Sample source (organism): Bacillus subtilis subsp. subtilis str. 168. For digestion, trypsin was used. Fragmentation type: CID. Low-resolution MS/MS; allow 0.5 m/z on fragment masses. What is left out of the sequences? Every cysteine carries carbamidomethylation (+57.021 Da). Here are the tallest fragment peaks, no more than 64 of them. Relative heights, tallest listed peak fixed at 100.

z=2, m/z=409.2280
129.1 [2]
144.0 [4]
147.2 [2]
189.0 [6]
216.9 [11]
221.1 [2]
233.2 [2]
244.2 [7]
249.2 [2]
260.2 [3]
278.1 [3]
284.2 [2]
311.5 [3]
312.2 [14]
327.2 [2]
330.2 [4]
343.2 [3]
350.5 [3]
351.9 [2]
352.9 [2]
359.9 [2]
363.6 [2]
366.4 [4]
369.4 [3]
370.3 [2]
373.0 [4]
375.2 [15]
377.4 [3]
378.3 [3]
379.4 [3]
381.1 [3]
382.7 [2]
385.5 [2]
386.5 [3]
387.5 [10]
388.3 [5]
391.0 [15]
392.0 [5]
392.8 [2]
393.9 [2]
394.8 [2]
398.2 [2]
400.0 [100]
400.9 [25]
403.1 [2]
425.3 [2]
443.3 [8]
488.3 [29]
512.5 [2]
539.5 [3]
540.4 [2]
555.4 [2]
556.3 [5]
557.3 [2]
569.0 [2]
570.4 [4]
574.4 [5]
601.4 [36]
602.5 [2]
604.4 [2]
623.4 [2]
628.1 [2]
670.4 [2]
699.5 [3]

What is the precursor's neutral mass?
With 1.00728 as the proton mass, (m/z − 1.00728) × 2 = 816.441 Da.

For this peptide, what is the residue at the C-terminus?
Lysine, K.

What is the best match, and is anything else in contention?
{"DTLLMPK": "very high"}

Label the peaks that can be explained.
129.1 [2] ?
144.0 [4] ?
147.2 [2] ?
189.0 [6] a2
216.9 [11] b2
221.1 [2] ?
233.2 [2] ?
244.2 [7] y2
249.2 [2] ?
260.2 [3] ?
278.1 [3] ?
284.2 [2] ?
311.5 [3] ?
312.2 [14] b3-H2O
327.2 [2] ?
330.2 [4] b3
343.2 [3] ?
350.5 [3] ?
351.9 [2] ?
352.9 [2] ?
359.9 [2] ?
363.6 [2] ?
366.4 [4] ?
369.4 [3] ?
370.3 [2] ?
373.0 [4] ?
375.2 [15] y3
377.4 [3] ?
378.3 [3] ?
379.4 [3] ?
381.1 [3] ?
382.7 [2] ?
385.5 [2] ?
386.5 [3] ?
387.5 [10] ?
388.3 [5] ?
391.0 [15] ?
392.0 [5] ?
392.8 [2] ?
393.9 [2] ?
394.8 [2] ?
398.2 [2] ?
400.0 [100] p-H2O²⁺
400.9 [25] ?
403.1 [2] ?
425.3 [2] ?
443.3 [8] b4
488.3 [29] y4
512.5 [2] ?
539.5 [3] ?
540.4 [2] ?
555.4 [2] ?
556.3 [5] b5-H2O
557.3 [2] b5-H2O 13C
569.0 [2] ?
570.4 [4] ?
574.4 [5] b5
601.4 [36] y5
602.5 [2] y5 13C
604.4 [2] ?
623.4 [2] ?
628.1 [2] ?
670.4 [2] ?
699.5 [3] ?